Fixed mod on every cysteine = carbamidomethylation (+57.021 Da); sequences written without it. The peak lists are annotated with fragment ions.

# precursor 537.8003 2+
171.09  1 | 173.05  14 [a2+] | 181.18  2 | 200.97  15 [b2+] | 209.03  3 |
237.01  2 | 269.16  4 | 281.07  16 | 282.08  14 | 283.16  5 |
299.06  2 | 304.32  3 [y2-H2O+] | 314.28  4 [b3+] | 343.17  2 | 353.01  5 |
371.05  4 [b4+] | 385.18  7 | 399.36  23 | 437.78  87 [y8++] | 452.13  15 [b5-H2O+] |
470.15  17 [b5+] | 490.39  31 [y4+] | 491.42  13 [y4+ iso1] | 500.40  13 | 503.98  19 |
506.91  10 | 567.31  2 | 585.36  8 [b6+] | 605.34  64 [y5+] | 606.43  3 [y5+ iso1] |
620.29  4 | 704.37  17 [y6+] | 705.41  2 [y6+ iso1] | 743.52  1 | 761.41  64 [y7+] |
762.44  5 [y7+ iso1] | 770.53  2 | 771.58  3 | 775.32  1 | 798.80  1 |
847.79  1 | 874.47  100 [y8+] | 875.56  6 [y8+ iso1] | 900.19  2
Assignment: TVLGVDPAFR, 99%
Monoisotopic mass: 1073.5869 Da; Intensity explained: 76%; Species: Bacillus subtilis; Observed mass: 1073.586 Da

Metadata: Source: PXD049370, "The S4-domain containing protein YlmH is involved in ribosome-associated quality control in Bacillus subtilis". Species sampled: Bacillus subtilis subsp. subtilis str. 168. The sample: strain: 168; material: cells; medium: LB; extract: anti-FLAG affinity pull-down, in-gel tryptic digest. The digesting enzyme was trypsin. Tandem mass spectra were obtained on Q Exactive Plus. Fragment masses are of low resolution, good to about 0.5 m/z.